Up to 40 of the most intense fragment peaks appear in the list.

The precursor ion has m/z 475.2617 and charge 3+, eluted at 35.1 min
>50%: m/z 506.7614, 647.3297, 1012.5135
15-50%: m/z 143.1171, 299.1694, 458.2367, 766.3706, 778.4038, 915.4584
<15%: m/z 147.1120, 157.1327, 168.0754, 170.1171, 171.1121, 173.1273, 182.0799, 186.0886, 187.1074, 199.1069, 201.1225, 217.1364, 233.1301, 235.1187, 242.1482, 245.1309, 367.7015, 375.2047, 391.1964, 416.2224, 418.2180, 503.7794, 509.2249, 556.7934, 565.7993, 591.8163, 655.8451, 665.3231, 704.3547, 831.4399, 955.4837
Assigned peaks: 182.0799 y1 +Y, 509.2249 y4 +PTE, 665.3231 y5 +R, 778.4038 y6 +L, 915.4584 y7 +H, 458.2367 y7++, 1012.5135 y8 +P, 506.7614 y8++, 591.8163 y10++ +GI, 655.8451 y11++ +Q, 242.1482 b2 +IQ, 299.1694 b3 +G, 647.3297 y11-NH3++, 143.1171 int. GI-CO, 171.1121 int. GI, 199.1069 int. PT, 235.1187 int. PH
Peptide call: IQGIPHLRPTEY (0.99)
Elemental formula: C65H102N18O18 | Matched intensity: 70% | Cleavages seen: 9 of 11 | Residues the ladder does not order: P9-E11

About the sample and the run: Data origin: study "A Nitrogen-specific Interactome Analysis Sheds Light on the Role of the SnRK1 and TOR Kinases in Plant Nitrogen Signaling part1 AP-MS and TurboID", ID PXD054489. organism=Arabidopsis thaliana. Sample details: strain: PSB-D cell culture; material: cell suspension culture cells. Proteolysis was carried out with trypsin. Run on Q Exactive.